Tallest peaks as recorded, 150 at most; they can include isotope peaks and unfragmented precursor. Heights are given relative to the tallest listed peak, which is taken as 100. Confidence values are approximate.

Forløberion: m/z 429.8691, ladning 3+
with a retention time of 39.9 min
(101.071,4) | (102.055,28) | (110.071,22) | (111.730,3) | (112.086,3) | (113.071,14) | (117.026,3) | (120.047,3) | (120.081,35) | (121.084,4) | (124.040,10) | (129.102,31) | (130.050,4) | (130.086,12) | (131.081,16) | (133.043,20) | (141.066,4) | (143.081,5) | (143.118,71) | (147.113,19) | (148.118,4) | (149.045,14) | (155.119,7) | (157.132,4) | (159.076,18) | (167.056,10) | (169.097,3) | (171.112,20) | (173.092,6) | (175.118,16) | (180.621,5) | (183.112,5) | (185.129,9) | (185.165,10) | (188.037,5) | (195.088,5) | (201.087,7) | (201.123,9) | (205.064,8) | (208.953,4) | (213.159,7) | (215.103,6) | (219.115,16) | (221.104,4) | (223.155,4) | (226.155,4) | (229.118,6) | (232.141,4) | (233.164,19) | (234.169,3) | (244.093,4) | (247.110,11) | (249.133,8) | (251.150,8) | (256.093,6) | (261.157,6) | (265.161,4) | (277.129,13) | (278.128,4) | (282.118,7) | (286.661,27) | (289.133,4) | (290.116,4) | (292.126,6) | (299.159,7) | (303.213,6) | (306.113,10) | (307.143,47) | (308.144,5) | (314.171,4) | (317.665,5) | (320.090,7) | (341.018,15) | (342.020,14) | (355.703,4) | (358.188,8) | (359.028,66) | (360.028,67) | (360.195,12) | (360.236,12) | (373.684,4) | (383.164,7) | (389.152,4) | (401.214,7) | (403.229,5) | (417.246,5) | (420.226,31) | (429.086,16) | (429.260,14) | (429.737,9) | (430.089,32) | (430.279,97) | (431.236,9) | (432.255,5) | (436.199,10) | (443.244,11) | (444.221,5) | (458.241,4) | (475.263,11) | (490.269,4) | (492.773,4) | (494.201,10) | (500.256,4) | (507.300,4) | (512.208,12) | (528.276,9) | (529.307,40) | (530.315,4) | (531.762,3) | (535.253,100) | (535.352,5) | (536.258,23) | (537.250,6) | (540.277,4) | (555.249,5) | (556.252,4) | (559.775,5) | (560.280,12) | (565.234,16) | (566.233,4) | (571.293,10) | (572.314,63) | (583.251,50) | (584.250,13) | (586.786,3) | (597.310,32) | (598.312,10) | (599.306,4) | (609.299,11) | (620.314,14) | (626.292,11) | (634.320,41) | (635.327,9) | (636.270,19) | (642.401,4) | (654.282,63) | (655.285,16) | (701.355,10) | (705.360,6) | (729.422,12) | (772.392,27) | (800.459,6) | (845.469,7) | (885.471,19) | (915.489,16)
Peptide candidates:
1. SGHTEAAVDLC(cam)K | near certain
Elemental formula: C52H86N16O20S
Calculated mass: 1286.5925 Da
Share of listed intensity explained: 33%
Cleavages seen: 9 of 11
Precursor neutral mass: 1286.585 Da
Annotation:
102.055  imm E
110.071  imm H
129.102  y1-H2O
130.086  y1-NH3
133.043  imm C(cam)
147.113  y1
148.118  y1 isotope
282.118  b3
289.133  y2-H2O
290.116  y2-NH3
292.126  b6²⁺
307.143  y2
308.144  y2 isotope
317.665  y5²⁺
383.164  b4
420.226  y3
444.221  y8-H2O²⁺
494.201  b5-H2O
512.208  b5
535.253  y4
536.258  y4 isotope
555.249  a6
565.234  b6-H2O
566.233  b6-H2O isotope
583.251  b6
584.250  b6 isotope
626.292  a7
634.320  y5
635.327  y5 isotope
636.270  b7-H2O
654.282  b7
655.285  b7 isotope
705.360  y6
Looks chimeric with: GTM(ox)VLAEPDGRK [z=3] - b2 159.076, y2 303.213, b3 306.113, y3 360.236, y4 475.263, y5 572.314, y6 701.355, y7 772.392, y8 885.471

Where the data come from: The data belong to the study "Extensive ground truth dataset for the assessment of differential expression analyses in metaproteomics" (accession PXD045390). Proteolysis: trypsin. The peptide ions were fragmented by HCD; the mass spectrometer was Orbitrap Exploris 480.